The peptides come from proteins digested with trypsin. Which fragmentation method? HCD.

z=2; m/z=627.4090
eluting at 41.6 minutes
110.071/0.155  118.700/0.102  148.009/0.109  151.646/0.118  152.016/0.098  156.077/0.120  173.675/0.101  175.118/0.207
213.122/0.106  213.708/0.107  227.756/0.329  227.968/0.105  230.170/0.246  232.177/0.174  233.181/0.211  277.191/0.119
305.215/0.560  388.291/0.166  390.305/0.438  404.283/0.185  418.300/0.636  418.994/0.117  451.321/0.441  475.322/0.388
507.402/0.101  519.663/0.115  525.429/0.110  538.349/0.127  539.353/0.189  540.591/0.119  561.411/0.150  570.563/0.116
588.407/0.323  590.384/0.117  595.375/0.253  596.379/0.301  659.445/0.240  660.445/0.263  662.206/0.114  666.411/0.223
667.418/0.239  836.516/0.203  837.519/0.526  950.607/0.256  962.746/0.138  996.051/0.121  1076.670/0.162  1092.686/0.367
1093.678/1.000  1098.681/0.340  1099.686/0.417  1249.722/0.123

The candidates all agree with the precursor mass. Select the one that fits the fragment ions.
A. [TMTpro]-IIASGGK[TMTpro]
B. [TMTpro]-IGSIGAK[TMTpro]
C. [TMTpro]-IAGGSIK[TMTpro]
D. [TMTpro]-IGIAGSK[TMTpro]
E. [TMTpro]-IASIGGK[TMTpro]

The peptide is [TMTpro]-IGIAGSK[TMTpro] (D).

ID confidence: good, 90%
Competing matches: [TMTpro]-LGLAGSK[TMTpro] (speculative, 10%)
Peak assignments, assuming the first: y1+ +K[TMTpro] = 451.321, y2+ +S = 538.349, y3+ +G = 595.375, y4+ +A = 666.411, y6+ +GI = 836.516, b1+ +[TMTpro]-I = 418.300, b2+ +G = 475.322, b3+ +I = 588.407, b4+ +A = 659.445, a1+ = 390.305, tag ion = 305.215